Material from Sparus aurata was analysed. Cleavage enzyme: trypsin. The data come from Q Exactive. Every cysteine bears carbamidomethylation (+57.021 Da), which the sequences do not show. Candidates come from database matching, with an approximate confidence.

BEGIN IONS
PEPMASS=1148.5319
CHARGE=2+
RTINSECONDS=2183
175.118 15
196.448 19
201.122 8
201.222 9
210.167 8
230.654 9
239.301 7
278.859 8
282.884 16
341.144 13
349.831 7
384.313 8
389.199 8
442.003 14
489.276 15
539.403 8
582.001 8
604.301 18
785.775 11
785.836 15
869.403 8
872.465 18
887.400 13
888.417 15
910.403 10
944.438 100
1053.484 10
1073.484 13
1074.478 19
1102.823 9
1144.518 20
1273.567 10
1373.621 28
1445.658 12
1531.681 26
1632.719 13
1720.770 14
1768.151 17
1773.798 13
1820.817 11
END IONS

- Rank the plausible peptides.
  STVTSTSTSATQAEPQDDVSGAR
ID confidence: firm, 99%

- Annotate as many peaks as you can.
  175.118  y1
489.276  y5
604.301  y6
944.438  y9
1073.484  y10
1144.518  y11
1373.621  y13
1531.681  y15
1820.817  y18
389.199  b4
201.122  internal-TV
341.144  internal-PQD